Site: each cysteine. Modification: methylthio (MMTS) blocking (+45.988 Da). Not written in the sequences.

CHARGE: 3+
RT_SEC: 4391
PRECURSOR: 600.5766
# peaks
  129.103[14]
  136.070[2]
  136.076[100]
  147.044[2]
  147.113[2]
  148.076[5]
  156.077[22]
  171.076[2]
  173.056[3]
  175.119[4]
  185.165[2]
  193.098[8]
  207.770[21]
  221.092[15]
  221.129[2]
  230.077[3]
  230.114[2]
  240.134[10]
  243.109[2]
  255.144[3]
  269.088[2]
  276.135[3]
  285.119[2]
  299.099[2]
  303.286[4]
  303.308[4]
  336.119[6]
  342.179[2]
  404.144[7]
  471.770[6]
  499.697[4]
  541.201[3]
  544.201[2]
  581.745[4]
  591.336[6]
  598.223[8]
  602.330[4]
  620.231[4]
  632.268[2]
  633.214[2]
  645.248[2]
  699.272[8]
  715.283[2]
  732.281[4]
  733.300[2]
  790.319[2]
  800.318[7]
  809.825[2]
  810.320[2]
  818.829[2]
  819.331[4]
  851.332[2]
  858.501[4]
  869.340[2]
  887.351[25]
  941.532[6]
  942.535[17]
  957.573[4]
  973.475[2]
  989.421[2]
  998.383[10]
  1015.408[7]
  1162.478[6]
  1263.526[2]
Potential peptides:
1) YGDGGSTFQSTTGHCVH | 0.99
Modifications: only the fixed ones; Formula: C74H106N22O27S2; Mass error: +2.2 ppm; Explained intensity: 64%; Protein match: Heterogeneous nuclear ribonucleoprotein H (Hnrnph1, O35737); Organism: Mus musculus; Measured neutral mass: 1798.708 Da
Fragment assignments:
imm Y: 136.076
y8: 887.351
y1: 156.077
b2: 221.092
y9-NH3: 998.383
y5: 598.223
a2: 193.098
y6: 699.272
y3: 404.144
y7: 800.318
y9: 1015.408
b3: 336.119
y10: 1162.478
y9-NH3++: 499.697
y10++: 581.745
b7-H2O: 620.231
y2: 255.144
int(GDG): 230.077
y4: 541.201
int(FQ): 276.135
int(GD): 173.056
y16++: 818.829
y11++: 632.268
y16-NH3++: 810.320
y8-H2O: 869.340
y11: 1263.526
y16-H2O++: 809.825
y15++: 790.319

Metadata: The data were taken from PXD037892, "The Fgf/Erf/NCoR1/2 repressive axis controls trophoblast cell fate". The sample was sourced from Mus musculus. Sample details: strain: TSGFP trophoblast stem cell line; material: trophoblast stem cells; genotype: Tbl1x-3xFlag overexpression; treatment: PD0325901; dose: 3 µM; extract: anti-FLAG co-immunoprecipitation of nuclear extract, on-bead digest; method: Q Exactive HF. Digestion: trypsin. Fragmentation | HCD.